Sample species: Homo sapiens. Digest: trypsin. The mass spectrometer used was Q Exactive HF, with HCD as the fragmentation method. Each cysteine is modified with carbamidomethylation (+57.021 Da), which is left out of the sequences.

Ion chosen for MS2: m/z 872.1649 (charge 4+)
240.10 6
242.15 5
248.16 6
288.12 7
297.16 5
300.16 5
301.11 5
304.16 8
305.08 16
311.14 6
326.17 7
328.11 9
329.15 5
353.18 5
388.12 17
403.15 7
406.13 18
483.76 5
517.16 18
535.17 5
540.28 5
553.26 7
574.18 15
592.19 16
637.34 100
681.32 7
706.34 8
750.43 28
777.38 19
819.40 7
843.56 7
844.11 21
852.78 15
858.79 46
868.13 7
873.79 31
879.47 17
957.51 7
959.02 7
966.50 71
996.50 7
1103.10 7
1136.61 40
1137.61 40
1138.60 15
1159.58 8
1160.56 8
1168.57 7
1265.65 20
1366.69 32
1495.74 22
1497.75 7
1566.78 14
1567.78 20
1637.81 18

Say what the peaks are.
int LQ at 242.15, int TEG at 288.12, int GEL at 300.16, y(2) at 304.16, b(2) at 305.08, int QAE-H2O at 311.14, int QAE at 329.15, b(3)-H2O at 388.12, int DTEG at 403.15, b(3) at 406.13, y(8)²⁺ at 483.76, b(4)-H2O at 517.16, b(4) at 535.17, y(4) at 540.28, b(5)-H2O at 574.18, b(5) at 592.19, y(5) at 637.34, y(6) at 750.43, y(15)²⁺ at 819.40, y(7) at 879.47, y(8) at 966.50, y(10) at 1136.61, y(10) isotope at 1137.61, y(21)-NH3²⁺ at 1159.58, y(11) at 1265.65, y(12) at 1366.69, y(13) at 1495.74, y(14) at 1566.78, y(14) isotope at 1567.78, y(15) at 1637.81

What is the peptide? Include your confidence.
(ac)-M(ox)DTEGFGELLQQAEQLAAETEGISELPHVER
How sure: almost certain, 99%

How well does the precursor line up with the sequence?
The mass error is 0.0 ppm, as the calculated m/z is 872.1649.